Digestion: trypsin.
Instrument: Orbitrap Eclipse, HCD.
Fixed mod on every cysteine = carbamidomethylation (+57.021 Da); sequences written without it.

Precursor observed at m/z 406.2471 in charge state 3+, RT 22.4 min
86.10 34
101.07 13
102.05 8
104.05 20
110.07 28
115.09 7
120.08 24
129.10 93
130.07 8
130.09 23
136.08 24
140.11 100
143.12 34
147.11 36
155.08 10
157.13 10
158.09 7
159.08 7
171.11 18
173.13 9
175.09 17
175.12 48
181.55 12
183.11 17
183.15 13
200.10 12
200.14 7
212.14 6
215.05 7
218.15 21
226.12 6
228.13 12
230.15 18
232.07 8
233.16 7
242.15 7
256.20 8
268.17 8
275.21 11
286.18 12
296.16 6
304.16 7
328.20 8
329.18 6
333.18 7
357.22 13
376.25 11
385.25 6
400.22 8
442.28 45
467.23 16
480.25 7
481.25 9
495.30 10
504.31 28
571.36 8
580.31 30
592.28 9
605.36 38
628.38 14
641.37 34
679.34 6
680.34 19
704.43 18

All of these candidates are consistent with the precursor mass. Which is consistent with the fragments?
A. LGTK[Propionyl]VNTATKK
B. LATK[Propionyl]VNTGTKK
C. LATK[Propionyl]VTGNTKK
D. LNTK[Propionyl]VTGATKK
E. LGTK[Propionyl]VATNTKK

Option D: LNTK[Propionyl]VTGATKK. Ion matches (b and y): 4 for A, 4 for B, 4 for C, 8 for D and 4 for E.

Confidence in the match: 90%
Ions assigned: 129.10 = y1-H2O | 605.36 = y6 | 147.11 = y1 | 86.10 = immonium L/I | 504.31 = y5 | 130.09 = y1-NH3 | 704.43 = y7 | 228.13 = b2 | 376.25 = y3 | 275.21 = y2 | 400.22 = NTK[Propionyl] internal | 200.14 = a2 | 385.25 = TK[Propionyl]V internal | 329.18 = b3